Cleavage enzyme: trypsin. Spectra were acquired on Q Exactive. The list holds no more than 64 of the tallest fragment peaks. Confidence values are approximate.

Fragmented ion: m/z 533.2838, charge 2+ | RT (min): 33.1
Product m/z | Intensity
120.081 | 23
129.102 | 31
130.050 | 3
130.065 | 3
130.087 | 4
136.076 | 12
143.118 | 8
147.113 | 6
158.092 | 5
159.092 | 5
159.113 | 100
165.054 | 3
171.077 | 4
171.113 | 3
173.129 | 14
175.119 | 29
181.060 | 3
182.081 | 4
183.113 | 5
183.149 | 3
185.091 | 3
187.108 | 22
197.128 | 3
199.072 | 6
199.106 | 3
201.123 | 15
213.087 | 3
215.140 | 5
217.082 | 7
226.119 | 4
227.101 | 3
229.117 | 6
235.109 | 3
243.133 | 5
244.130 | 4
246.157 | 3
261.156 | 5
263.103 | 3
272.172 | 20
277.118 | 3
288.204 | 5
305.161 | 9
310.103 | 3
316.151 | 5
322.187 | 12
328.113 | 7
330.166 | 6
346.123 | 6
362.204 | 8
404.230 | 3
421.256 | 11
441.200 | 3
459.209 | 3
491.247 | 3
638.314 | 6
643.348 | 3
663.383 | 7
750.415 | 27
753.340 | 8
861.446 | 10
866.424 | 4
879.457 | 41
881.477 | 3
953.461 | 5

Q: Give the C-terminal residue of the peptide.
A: Arginine, R.

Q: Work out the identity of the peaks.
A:
175.119 → y1
322.187 → y2
421.256 → y3
663.383 → y5
750.415 → y6
879.457 → y7
187.108 → b2
316.151 → b3
158.092 → y1-17
305.161 → y2-17
404.230 → y3-17
861.446 → y7-18
159.113 → a2
199.072 → int ES-18
201.123 → int VE-28
215.140 → int EL-28
217.082 → int ES
229.117 → int VE
243.133 → int EL
328.113 → int ESE-18
330.166 → int SEL
346.123 → int ESE
459.209 → int ESEL
120.081 → Imm-F

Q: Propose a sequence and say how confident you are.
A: {"SVESELVFR": 0.99}

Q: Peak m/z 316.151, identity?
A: The ion b3 gives the peak at m/z 316.151; it corresponds to the first 3 residues (SVE), charge 1+.

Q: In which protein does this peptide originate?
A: P-type Na(+) transporter (AA0117_g12531, A0A177E3K5, Alternaria alternata), residues 592 to 600.

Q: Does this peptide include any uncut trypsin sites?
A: None present.

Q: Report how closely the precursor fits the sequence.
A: The error is +2.6 ppm relative to the theoretical m/z of 533.2824.